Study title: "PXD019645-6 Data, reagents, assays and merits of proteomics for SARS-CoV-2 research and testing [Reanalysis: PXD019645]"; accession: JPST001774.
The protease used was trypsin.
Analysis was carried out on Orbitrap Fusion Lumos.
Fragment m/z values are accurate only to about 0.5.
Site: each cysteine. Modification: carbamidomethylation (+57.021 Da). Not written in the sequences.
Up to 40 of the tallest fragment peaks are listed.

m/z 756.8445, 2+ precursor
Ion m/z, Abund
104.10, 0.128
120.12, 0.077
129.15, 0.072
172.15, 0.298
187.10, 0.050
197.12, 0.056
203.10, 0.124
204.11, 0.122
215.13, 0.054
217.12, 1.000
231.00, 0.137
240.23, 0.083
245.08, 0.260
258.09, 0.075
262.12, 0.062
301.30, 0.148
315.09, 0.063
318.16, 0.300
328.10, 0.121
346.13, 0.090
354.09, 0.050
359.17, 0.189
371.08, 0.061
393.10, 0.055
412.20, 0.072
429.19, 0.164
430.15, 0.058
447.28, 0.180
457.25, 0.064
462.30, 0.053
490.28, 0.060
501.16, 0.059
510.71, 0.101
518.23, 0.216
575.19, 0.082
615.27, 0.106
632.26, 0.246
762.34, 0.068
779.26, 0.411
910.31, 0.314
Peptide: MLTEQMFNAENGK
Match confidence: 99%
Elemental formula: C63H101N17O22S2 | Calculated monoisotopic mass: 1511.6748 Da | Precursor error: -0.3 ppm | Matched intensity: 69% | Bond coverage: 7 of 12 | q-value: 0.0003 | Measured neutral mass: 1511.674 Da
Peak identities: 120.12 [imm(F)]; 129.15 [y1-18]; 187.10 [y2-17]; 204.11 [y2]; 217.12 [a2]; 245.08 [b2]; 318.16 [y3 or a3]; 328.10 [b3-18]; 346.13 [b3]; 429.19 [y4-18]; 447.28 [y4 or a4]; 457.25 [b4-18]; 501.16 [y5-17]; 510.71 [y9-18^2+]; 518.23 [y5]; 575.19 [a5 or y10-18^2+]; 615.27 [y6-17]; 632.26 [y6]; 762.34 [y7-17]; 779.26 [y7]; 910.31 [y8]